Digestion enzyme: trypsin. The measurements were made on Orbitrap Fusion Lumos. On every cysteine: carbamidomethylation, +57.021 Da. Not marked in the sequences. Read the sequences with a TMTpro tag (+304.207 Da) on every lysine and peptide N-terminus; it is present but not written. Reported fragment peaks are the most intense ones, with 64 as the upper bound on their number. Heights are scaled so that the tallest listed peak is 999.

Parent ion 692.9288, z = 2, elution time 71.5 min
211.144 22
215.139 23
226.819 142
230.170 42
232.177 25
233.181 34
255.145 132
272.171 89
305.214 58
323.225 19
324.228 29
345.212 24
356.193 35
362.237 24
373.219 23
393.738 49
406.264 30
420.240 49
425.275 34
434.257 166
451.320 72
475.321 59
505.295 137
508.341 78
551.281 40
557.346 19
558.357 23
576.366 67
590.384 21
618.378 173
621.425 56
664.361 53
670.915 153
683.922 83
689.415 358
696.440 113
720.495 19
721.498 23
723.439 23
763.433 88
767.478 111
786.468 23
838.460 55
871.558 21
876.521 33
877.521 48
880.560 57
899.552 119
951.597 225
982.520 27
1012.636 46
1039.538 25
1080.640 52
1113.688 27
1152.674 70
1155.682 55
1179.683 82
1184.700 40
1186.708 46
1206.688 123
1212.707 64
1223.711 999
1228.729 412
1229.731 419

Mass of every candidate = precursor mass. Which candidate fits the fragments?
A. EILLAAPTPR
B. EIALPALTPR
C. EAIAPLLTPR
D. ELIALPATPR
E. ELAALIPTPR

C. b and y ion matches: 6 for A, 10 for B, 14 for C, 6 for D and 10 for E.

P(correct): 0.99
Interpreted peaks: 689.415 -> b4 | 951.597 -> y9 | 618.378 -> b3 | 434.257 -> b1 | 505.295 -> b2 | 255.145 -> y2-NH3 | 899.552 -> b6 | 696.440 -> y6 | 767.478 -> y7 | 272.171 -> y2 | 683.922 -> parent-H2O++ | 305.214 -> whole tag | 880.560 -> y8 | 1012.636 -> b7 | 356.193 -> y3-NH3 | 425.275 -> internal PLLT | 406.264 -> a1 | 324.228 -> internal PLL | 1113.688 -> b8 | 373.219 -> y3 | 786.468 -> b5 | 590.384 -> a3 | 871.558 -> a6